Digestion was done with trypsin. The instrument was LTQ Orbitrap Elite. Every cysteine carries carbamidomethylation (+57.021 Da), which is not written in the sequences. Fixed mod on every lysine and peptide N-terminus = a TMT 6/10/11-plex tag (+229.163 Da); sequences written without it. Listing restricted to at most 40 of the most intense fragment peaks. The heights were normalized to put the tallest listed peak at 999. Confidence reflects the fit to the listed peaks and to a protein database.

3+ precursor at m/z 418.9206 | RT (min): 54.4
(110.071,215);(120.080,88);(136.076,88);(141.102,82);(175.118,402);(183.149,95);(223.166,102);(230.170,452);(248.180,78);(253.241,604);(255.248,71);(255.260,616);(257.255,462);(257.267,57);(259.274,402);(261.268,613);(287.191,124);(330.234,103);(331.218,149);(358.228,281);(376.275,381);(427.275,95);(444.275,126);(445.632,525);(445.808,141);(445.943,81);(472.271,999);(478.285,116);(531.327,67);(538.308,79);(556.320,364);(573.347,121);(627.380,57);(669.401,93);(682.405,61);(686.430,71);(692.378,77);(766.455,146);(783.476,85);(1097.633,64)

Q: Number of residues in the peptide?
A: 9 amino acid residues.

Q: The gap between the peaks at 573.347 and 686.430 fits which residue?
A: The residue matching the gap of 113.083 is leucine or isoleucine (L/I), residue mass 113.084.

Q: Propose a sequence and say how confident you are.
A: GANPIEIRR, almost certain, 99%

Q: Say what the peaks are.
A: 175.118 (y1) | 230.170 (tag ion) | 287.191 (b1) | 330.234 (a2) | 331.218 (y2) | 358.228 (b2) | 427.275 (y3-NH3) | 444.275 (a3) | 472.271 (b3) | 556.320 (y4-NH3) | 573.347 (y4) | 669.401 (y5-NH3) | 682.405 (b5) | 686.430 (y5) | 766.455 (y6-NH3) | 783.476 (y6)